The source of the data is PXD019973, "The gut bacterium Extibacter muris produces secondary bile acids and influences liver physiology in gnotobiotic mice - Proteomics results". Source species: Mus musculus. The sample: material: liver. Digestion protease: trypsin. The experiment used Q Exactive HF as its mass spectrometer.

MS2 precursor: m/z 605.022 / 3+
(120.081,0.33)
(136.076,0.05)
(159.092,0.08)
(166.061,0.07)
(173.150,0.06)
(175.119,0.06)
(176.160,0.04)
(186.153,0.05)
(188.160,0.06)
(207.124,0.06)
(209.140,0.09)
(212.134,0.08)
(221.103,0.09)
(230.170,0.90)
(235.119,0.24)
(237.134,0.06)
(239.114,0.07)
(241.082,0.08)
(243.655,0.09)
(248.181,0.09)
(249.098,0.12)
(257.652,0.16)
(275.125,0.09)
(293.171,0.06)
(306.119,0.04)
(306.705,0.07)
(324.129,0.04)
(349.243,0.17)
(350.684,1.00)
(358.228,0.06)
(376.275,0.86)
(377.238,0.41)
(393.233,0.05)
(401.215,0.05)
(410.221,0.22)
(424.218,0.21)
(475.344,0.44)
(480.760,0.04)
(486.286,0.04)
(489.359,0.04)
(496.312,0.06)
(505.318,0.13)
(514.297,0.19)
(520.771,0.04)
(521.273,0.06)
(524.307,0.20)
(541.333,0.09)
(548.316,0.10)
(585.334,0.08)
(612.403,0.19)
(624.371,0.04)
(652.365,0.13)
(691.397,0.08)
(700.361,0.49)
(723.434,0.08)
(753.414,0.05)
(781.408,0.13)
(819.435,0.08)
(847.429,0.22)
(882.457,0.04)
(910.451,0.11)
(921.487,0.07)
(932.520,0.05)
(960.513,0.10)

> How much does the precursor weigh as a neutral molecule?
1812.044 Da, obtained as 3 × (m/z − 1.00728).

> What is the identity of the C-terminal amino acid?
That is lysine (K).

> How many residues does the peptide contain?
Number of residues: 11.

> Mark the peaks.
120.081: imm(F), 209.140: HV-CO internal, 230.170: intact tag, 237.134: HV internal, 257.652: b2^2, 293.171: b3^2, 306.705: y3^2, 324.129: HAD internal, 349.243: a1, 350.684: b4^2, 376.275: y1, 377.238: b1, 424.218: b5^2, 475.344: y2, 480.760: b6^2, 514.297: b2, 585.334: b3, 612.403: y3, 700.361: b4, 723.434: y4-NH3, 819.435: a5, 847.429: b5, 932.520: a6, 960.513: b6

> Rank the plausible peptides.
[TMT6plex]-FHADFLLQHVK[TMT6plex] (prob. 99%)
Likely also present: [TMT6plex]-FFQEEVIPHHTEWEK[TMT6plex]/4 at m/z 604.32, with 505.318: y2, 524.307: b2, 652.365: b3, 691.397: y3, 781.408: b4, 910.451: b5, 921.487: y5